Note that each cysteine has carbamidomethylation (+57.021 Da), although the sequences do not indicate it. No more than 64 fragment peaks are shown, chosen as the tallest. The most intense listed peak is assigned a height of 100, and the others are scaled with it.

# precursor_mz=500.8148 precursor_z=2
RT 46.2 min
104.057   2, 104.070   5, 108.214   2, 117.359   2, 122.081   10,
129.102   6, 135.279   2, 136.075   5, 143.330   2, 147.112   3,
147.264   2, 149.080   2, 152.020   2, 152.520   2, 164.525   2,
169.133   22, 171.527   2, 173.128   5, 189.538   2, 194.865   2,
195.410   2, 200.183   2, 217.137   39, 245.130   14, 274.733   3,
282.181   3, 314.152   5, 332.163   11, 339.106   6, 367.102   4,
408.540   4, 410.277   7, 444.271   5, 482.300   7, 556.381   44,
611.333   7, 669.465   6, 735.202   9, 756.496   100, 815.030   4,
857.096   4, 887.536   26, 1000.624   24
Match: LMSLPIAKK (confident)
Mods: none | Chemical formula: C46H85N11O11S | Calculated monoisotopic mass: 999.6151 Da | Mass error: -0.0 ppm | Bonds covered: 5 of 8 | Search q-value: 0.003 | Protein: Bombesin receptor-activated protein C6orf89 (C6orf89, Q6UWU4) | Protein positions: 106-114 | Protein's organism: Homo sapiens | Measured neutral mass: 999.615 Da | Stretches of unproven order: P5-K8
Explained peaks: 756.496: y7, 556.381: y5, 217.137: a2, 887.536: y8, 1000.624: precursor, 245.130: b2, 332.163: b3, 410.277: internal PIAK, 129.102: y1-H2O, 669.465: y6, 314.152: b3-H2O, 444.271: y8^2+, 147.112: y1, 282.181: internal PIA

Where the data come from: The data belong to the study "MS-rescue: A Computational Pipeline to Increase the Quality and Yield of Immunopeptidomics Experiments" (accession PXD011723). The sample material stems from Homo sapiens. Conditions of this sample: strain: Jurkat; material: cells; health: T-cell acute lymphoblastic leukemia; treatment: lysis with sodium deoxycholate; dose: 0.25% (w/v); extract: HLA class I immunoprecipitation (W6/32); fraction: pooled odd fractions. The experiment did not involve protease digestion of the sample. Mass spectrometer used: Orbitrap Fusion Lumos.